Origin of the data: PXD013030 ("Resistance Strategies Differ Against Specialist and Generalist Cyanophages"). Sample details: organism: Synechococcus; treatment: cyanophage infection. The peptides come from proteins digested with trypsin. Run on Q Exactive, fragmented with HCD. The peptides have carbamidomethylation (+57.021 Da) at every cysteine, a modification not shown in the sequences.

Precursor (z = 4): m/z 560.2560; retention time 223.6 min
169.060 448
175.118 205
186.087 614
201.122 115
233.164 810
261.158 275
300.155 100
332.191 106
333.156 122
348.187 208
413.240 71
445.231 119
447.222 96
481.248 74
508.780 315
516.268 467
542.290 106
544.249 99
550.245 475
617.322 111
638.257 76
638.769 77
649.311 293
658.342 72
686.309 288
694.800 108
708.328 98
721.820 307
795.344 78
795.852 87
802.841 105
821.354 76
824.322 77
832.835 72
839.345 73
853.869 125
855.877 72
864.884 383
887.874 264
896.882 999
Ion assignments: b2-NH3 169.060, b2 186.087, internal IS 201.122, y2 261.158, b3 333.156, y3 348.187, precursor-CH4SO(4+) 544.249, y5 550.245, y12(2+) 638.257, y6 649.311, y13(2+) 694.800, y15(2+) 802.841, y17-CH4SO(2+) 864.884, y17-H2O(2+) 887.874, y17(2+) 896.882
Best hit: GQFISTSEIDALAAM(+15.99)VSDSNK with a potassium ion in place of a proton (+37.956 Da) (unlocalised) [probable, 90%]
Measured neutral mass: 2236.995 Da